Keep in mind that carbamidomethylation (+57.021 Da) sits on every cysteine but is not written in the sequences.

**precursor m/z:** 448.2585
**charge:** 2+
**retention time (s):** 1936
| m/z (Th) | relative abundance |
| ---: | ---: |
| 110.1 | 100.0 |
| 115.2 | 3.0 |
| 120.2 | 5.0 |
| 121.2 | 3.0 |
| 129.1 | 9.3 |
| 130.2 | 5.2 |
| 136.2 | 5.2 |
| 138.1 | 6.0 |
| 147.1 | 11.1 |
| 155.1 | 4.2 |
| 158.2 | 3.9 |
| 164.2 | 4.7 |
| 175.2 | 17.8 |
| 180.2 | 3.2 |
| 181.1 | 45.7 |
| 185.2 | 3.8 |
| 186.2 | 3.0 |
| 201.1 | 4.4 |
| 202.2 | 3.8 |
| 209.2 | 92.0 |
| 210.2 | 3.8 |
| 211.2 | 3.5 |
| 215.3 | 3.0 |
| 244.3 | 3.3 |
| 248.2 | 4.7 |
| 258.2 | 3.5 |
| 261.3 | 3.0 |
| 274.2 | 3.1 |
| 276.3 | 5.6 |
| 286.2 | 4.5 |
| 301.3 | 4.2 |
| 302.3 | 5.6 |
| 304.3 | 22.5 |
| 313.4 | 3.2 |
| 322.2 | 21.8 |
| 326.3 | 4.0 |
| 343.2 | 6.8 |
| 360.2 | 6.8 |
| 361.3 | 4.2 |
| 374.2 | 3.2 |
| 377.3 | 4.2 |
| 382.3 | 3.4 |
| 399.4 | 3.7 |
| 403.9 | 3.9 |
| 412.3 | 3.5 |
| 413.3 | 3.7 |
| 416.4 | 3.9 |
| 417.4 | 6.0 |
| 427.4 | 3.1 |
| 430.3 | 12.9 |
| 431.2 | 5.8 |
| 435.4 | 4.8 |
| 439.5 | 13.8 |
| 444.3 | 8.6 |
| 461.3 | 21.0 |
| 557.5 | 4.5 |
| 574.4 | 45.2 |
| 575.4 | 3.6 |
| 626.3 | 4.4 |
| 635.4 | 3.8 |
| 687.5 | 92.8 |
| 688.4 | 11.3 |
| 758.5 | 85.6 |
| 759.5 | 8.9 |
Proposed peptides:
#1 HAILTGQR [about even]
#2 HAIITGQR [about even]
The sequence fits with Ile and with Leu.
Observed mass: 894.502 Da
Identified fragments for the leading candidate:
158.2  y1-NH3
175.2  y1
181.1  a2
209.2  b2
286.2  y2-NH3
304.3  b3-H2O
322.2  b3
343.2  y3-NH3
360.2  y3
417.4  b4-H2O
435.4  b4
439.5  precursor-H2O++
444.3  y4-NH3
461.3  y4
574.4  y5
687.5  y6
688.4  y6 M+1
758.5  y7
759.5  y7 M+1

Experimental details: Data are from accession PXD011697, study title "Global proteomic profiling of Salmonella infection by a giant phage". Proteolytic enzyme: trypsin. Run on Orbitrap Fusion Lumos. MS2 resolution: low (0.5 m/z tolerance).